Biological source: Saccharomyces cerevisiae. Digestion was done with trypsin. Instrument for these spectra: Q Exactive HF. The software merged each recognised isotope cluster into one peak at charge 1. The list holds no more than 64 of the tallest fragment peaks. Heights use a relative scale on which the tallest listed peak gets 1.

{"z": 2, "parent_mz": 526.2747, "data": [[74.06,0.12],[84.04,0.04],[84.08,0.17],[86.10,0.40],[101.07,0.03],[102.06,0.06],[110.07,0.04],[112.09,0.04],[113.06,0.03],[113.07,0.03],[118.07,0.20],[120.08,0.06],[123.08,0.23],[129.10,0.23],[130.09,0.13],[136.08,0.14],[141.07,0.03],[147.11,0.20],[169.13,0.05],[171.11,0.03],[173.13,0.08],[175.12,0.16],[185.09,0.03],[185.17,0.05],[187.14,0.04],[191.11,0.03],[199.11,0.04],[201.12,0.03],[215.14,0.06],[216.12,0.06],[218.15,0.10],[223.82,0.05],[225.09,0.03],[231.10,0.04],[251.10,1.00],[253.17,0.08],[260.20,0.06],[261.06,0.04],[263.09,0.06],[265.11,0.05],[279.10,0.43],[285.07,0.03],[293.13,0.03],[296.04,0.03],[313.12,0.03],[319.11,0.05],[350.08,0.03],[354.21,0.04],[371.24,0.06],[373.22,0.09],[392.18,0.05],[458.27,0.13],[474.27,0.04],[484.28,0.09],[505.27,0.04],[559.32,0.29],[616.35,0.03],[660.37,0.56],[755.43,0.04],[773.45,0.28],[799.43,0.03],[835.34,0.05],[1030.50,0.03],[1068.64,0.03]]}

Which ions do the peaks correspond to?
74.06 Imm-T, 86.10 Imm-L/I, 112.09 Imm-R-NH3, 136.08 Imm-Y, 175.12 y1+, 185.09 int. SP, 187.14 int. LT-CO, 215.14 int. LT, 251.10 a2+, 279.10 b2+, 354.21 y3-NH3+, 371.24 y3+, 392.18 b3+, 458.27 y4+, 559.32 y5+, 660.37 y6+, 755.43 y7-H2O+, 773.45 y7+

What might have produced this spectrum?
DYLTTSPVR [99%]

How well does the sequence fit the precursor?
The expected m/z is 526.2746, making the error +0.3 ppm.

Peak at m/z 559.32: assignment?
m/z 559.32 represents y5+, namely the last 5 residues (TSPVR), charge 1+.

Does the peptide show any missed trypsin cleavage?
Zero.